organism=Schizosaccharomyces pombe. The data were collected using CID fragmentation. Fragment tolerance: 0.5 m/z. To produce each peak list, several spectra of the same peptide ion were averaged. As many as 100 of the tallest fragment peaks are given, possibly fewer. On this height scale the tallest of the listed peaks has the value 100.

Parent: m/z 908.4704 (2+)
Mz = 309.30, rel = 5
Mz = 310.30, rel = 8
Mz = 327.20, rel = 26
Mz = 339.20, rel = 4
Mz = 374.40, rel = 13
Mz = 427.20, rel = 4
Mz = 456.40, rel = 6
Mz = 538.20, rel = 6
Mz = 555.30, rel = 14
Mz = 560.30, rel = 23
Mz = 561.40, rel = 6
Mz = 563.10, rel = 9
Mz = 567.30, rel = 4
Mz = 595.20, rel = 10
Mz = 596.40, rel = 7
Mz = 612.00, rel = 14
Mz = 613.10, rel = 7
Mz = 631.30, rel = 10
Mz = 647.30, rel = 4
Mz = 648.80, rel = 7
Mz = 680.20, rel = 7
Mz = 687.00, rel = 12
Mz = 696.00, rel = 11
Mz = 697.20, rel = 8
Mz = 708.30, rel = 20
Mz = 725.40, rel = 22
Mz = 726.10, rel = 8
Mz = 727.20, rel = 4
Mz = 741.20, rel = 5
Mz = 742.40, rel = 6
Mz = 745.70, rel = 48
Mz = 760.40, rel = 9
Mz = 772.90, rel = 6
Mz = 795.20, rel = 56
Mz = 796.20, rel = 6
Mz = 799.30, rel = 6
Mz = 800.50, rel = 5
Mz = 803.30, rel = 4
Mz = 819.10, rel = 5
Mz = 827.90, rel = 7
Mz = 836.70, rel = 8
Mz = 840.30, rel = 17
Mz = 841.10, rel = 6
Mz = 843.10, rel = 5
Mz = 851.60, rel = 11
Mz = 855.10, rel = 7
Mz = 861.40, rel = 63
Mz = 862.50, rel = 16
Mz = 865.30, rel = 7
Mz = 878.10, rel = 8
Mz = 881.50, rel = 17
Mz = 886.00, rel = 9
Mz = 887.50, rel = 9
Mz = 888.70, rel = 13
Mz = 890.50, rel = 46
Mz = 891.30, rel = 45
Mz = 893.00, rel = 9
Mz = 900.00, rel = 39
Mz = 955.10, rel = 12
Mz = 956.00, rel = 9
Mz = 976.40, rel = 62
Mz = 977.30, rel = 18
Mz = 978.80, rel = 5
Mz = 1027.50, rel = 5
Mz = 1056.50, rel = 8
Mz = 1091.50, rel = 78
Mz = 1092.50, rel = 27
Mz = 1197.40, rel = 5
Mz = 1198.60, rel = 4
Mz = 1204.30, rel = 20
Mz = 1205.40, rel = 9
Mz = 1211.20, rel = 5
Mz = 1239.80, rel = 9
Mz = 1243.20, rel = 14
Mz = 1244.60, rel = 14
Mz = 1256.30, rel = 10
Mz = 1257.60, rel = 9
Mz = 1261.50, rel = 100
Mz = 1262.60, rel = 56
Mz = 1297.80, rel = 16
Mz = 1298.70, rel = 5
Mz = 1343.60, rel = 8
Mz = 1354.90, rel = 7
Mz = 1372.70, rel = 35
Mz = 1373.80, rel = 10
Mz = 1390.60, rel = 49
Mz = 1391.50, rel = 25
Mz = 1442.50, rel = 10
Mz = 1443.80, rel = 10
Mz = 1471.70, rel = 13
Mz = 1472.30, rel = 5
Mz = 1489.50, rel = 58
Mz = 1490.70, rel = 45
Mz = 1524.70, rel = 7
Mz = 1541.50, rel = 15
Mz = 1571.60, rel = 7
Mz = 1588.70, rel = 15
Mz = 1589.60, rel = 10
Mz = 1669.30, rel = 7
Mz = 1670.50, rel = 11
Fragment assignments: 560.30 (y5), 760.40 (y7 +AE), 861.40 (y8 +T), 976.40 (y9 +D), 1091.50 (y10 +D), 1261.50 (y12 +GI), 631.30 (y12++), 1390.60 (y13 +E), 696.00 (y13++), 1489.50 (y14 +V), 745.70 (y14++), 1588.70 (y15 +V), 795.20 (y15++), 851.60 (y16++ +L), 327.20 (b3 +NLV), 555.30 (b5 +VE), 725.40 (b7 +GI), 840.30 (b8 +D), 1056.50 (b10 +DT), 1442.50 (b14), 742.40 (y7-H2O), 1244.60 (y12-NH3), 1471.70 (y14-H2O), 538.20 (b5-NH3), 595.20 (b6-NH3), 708.30 (b7-NH3), 1524.70 (b15-NH3), 561.40 (y5 13C), 862.50 (y8 13C), 977.30 (y9 13C), 1092.50 (y10 13C), 1262.60 (y12 13C), 1391.50 (y13 13C), 1490.70 (y14 13C), 1589.60 (y15 13C)
Proposed peptides:
#1 NLVVEGIDDTAEGEVKK, 0.99
Modifications: none | Elemental formula: C77H130N20O30 | Matched intensity: 60% | Taxon: Schizosaccharomyces pombe | Order not fixed by the main ion series: G6-I7, A11-E12, G13-E14, V15-K17